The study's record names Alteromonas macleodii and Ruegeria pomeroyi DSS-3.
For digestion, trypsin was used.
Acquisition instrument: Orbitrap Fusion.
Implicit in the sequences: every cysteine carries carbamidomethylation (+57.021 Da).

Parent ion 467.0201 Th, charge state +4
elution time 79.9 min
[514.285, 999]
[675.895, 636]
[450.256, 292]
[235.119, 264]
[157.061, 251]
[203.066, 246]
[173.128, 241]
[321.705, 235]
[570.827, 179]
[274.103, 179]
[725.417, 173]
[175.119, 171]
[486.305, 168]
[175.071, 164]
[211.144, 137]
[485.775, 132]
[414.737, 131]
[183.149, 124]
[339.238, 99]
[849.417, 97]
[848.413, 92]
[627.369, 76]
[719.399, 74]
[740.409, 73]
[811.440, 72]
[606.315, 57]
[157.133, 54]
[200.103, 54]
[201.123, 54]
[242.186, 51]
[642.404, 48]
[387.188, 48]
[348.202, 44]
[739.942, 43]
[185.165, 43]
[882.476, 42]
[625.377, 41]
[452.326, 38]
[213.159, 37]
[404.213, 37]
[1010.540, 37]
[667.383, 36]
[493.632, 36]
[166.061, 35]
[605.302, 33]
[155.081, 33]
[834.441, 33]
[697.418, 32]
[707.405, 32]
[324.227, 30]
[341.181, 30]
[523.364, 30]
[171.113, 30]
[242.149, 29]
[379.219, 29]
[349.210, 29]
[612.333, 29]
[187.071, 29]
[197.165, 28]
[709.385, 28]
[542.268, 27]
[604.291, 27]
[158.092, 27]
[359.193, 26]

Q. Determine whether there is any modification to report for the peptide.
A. No reportable modification.

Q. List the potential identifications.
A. SDALKPLIGAAADRPLTR (99%)

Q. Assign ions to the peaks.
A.
| m/z | ion |
|---|---|
| 158.092 | y1-NH3 |
| 171.113 | int. IG |
| 175.071 | a2 |
| 175.119 | y1 |
| 183.149 | int. PL-CO |
| 187.071 | int. DA |
| 200.103 | int. GAA |
| 203.066 | b2 |
| 211.144 | int. PL |
| 242.149 | int. IGA |
| 242.186 | int. LK |
| 274.103 | b3 |
| 321.705 | y5++ |
| 324.227 | int. PLI |
| 339.238 | int. LKP |
| 359.193 | a4 |
| 379.219 | y6++ |
| 387.188 | b4 |
| 414.737 | y7++ |
| 450.256 | y8++ |
| 452.326 | int. LKPL |
| 485.775 | y9++ |
| 486.305 | y4 |
| 493.632 | y14+++ |
| 514.285 | y10++ |
| 570.827 | y11++ |
| 612.333 | b6 |
| 625.377 | y5-NH3 |
| 627.369 | y12++ |
| 642.404 | y5 |
| 667.383 | y13-NH3++ |
| 675.895 | y13++ |
| 707.405 | b7-H2O |
| 725.417 | b7 |
| 739.942 | y14++ |
| 740.409 | y6-NH3 |
| 811.440 | y7-NH3 |
| 882.476 | y8-NH3 |
| 1010.540 | y10-NH3 |

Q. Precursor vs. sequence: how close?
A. Expected m/z 467.0205; deviation -0.9 ppm.

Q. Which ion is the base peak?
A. What appears at m/z 514.285 is y10++, namely the last 10 residues (GAAADRPLTR), charge 2+.

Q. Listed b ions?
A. b2, b3, b4, b6 and b7.